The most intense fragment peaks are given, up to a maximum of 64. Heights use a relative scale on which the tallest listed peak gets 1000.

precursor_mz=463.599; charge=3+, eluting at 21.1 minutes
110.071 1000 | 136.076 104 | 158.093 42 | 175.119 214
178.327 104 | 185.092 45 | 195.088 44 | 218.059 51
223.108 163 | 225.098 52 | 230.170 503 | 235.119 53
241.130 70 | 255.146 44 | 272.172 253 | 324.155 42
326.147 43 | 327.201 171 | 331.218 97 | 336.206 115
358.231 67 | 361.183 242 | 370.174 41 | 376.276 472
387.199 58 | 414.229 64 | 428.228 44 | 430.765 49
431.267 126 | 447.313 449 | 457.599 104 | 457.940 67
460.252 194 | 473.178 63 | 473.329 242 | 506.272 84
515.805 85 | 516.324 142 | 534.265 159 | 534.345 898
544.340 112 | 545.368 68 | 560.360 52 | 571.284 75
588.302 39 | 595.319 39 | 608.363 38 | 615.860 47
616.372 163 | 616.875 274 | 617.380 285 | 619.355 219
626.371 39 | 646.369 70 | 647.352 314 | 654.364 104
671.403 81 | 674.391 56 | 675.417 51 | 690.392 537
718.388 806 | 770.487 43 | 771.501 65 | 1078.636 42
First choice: TREFLAHSAK(tmt)
Est. probability: 99%
Monoisotopic mass: 1387.7775 Da | Share of listed intensity explained: 59% | Cleavages seen: 7 of 9 | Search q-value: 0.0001 | From protein: THO complex subunit 3 (THOC3, Q96J01) | Protein positions: 48-57 | Measured neutral mass: 1387.775 Da | Order not fixed by the main ion series: T1-E3
Fragment matches:
110.071,imm H
225.098,internal HS
230.170,intact tag
241.130,b2-NH3
327.201,y4-H2O²⁺
336.206,y4²⁺
370.174,b3-NH3
376.276,y1
387.199,b3
428.228,b7²⁺
447.313,y2
457.599,prec-H2O³⁺
506.272,a4
534.265,b4
534.345,y3
619.355,a5
647.352,b5
671.403,y4
690.392,a6
718.388,b6

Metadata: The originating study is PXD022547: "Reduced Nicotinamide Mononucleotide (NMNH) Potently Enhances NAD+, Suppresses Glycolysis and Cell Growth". Sample source (organism): Homo sapiens. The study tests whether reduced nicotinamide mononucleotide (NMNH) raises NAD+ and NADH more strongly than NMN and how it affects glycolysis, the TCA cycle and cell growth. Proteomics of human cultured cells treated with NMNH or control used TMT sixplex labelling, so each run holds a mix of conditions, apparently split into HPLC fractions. The sample: material: cultured cells. The digesting enzyme was trypsin. Acquisition details: instrument Orbitrap Fusion Lumos, fragmentation HCD.